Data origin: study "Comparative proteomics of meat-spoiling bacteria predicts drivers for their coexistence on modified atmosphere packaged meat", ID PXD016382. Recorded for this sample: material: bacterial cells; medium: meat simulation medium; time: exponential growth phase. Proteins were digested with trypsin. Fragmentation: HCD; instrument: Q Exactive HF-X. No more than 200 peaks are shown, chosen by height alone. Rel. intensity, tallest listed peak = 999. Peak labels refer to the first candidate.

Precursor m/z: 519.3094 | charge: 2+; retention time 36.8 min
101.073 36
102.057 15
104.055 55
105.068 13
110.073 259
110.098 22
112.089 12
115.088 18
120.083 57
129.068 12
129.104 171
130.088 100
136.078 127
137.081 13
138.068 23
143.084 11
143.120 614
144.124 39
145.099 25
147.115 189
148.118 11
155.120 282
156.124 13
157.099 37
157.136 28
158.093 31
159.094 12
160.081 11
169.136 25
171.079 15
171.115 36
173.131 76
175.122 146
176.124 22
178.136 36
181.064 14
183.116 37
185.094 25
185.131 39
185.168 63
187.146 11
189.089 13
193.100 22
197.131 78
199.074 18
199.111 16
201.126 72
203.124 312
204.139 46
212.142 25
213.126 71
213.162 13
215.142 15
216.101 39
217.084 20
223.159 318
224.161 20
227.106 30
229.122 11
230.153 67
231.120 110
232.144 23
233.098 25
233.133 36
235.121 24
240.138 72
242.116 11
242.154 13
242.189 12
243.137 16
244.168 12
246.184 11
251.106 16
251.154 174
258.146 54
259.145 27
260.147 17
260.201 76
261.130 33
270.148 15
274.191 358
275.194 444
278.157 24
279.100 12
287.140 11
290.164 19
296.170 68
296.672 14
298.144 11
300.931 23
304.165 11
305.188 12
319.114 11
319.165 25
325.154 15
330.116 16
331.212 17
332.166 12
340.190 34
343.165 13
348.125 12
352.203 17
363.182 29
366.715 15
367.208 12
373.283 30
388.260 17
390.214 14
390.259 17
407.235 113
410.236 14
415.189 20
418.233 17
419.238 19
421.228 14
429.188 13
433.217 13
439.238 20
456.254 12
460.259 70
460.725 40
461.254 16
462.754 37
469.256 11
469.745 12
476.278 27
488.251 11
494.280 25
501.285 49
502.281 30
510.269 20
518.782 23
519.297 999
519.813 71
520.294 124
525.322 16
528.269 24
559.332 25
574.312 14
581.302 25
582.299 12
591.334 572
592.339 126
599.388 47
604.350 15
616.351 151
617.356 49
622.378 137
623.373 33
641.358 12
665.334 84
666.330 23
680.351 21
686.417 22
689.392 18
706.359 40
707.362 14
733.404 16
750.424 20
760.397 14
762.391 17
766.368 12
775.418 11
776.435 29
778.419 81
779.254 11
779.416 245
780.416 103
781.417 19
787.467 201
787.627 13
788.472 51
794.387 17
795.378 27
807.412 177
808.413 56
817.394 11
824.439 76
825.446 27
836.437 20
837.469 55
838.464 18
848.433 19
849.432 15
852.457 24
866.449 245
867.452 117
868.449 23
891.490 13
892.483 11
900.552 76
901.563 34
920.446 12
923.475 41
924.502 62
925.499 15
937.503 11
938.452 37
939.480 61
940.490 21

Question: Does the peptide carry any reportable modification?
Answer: No modification to report.

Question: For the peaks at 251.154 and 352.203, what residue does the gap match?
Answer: The observed gap, 101.049, agrees with the residue mass of threonine (T), 101.048.

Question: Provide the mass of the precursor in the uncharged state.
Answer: Taking the proton mass 1.00728 off the m/z and then multiplying by 2 gives 1036.604 Da.

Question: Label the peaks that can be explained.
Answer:
- 102.057: imm(E)
- 110.073: imm(H)
- 129.104: y1-18
- 130.088: y1-17
- 147.115: y1
- 148.118: y1 isotope
- 223.159: a2
- 224.161: a2 isotope
- 242.189: y2-18
- 251.154: b2
- 260.201: y2
- 352.203: b3
- 373.283: y3
- 421.228: b4-18
- 439.238: b4
- 599.388: y5
- 665.334: b6
- 686.417: y6
- 750.424: a7
- 778.419: b7
- 787.467: y7
- 788.472: y7 isotope
- 900.552: y8

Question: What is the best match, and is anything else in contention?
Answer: HITSPELLK
P(correct): 0.99

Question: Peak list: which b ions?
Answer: b2, b3, b4, b6 and b7.

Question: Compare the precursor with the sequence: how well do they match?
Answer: The mass error is +12.1 ppm, as the calculated m/z is 519.3031.

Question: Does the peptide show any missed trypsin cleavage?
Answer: It has none.